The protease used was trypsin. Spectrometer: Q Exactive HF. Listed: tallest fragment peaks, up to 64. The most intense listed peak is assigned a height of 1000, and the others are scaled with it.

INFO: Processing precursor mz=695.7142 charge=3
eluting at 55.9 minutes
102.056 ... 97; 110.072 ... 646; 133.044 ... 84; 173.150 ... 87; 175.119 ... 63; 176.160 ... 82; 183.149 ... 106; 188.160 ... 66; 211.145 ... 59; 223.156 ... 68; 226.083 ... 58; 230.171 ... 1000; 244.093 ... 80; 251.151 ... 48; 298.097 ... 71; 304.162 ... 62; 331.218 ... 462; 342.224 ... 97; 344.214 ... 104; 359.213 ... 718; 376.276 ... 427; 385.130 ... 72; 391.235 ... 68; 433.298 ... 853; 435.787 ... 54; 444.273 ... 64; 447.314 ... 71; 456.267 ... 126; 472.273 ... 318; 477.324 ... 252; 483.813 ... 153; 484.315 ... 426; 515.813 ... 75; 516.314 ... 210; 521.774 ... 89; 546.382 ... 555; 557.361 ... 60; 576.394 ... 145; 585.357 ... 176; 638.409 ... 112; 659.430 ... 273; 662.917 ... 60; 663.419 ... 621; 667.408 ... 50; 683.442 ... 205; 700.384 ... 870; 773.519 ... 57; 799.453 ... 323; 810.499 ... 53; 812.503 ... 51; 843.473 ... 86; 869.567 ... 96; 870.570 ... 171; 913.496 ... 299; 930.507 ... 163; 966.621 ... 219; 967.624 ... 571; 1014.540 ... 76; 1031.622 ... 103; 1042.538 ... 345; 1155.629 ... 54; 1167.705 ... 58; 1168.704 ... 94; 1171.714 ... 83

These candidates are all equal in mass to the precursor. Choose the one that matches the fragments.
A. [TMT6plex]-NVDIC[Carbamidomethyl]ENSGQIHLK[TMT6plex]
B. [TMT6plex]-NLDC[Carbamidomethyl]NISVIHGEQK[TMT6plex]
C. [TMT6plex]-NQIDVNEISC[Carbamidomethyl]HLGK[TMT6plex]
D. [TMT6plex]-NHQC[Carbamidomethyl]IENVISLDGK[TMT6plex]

C, i.e. [TMT6plex]-NQIDVNEISC[Carbamidomethyl]HLGK[TMT6plex]. Matched ions (b and y): 2 for A, 2 for B, 15 for C and 3 for D.

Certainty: very strong
Assigned peaks: 102.056 imm. E | 110.072 imm. H | 133.044 imm. C(cam) | 223.156 HL-CO internal | 226.083 NE-H2O internal | 230.171 cleaved tag | 244.093 NE internal | 251.151 HL internal | 298.097 C[Carbamidomethyl]H internal | 342.224 y4^2 | 344.214 b1 | 376.276 y1 | 385.130 SC[Carbamidomethyl]H internal | 433.298 y2 | 444.273 a2 | 472.273 b2 | 546.382 y3 | 557.361 a3 | 585.357 b3 | 683.442 y4 | 700.384 b4 | 799.453 b5 | 843.473 y5 | 913.496 b6 | 930.507 y6 | 1014.540 a7 | 1042.538 b7 | 1155.629 b8